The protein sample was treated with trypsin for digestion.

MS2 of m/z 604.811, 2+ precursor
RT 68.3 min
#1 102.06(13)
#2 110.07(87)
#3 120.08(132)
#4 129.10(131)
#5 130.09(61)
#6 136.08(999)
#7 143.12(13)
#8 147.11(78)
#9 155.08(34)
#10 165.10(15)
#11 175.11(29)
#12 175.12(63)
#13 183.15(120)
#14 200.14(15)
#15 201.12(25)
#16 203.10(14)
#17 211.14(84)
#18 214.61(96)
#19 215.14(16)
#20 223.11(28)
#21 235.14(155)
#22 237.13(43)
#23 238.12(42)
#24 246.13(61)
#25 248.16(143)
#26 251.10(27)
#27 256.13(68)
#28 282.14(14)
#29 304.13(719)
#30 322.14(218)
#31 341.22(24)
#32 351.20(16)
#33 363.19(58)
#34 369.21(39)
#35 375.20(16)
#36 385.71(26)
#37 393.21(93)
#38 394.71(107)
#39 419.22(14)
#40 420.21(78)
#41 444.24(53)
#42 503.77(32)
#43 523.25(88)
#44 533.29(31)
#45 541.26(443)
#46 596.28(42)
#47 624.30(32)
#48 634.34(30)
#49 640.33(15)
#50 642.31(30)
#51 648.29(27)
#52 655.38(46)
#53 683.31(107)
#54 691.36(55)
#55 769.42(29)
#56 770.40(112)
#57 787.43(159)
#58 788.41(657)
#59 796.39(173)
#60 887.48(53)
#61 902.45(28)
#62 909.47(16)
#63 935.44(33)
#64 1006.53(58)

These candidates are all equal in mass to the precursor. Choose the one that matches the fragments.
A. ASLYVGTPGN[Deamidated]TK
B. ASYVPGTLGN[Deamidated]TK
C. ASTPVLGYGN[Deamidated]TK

B, which is ASYVPGTLGN[Deamidated]TK. In terms of matched b and y ions, the counts are 4 for A, 12 for B and 4 for C.

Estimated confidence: 99%
Matched peaks: 129.10 is y1-H2O | 130.09 is y1-NH3 | 136.08 is imm(Y) | 147.11 is y1 | 155.08 is PG internal | 215.14 is TL internal | 223.11 is SY-CO internal | 238.12 is PGT-H2O internal | 248.16 is y2 | 251.10 is SY internal | 256.13 is PGT internal | 304.13 is b3-H2O | 322.14 is b3 | 363.19 is y3 | 369.21 is PGTL internal | 385.71 is y8-H2O^2 | 394.71 is y8^2 | 420.21 is y4 | 444.24 is y9^2 | 533.29 is y5 | 541.26 is PGTLGN[Deamidated] internal | 634.34 is y6 | 691.36 is y7 | 770.40 is y8-H2O | 788.41 is y8 | 887.48 is y9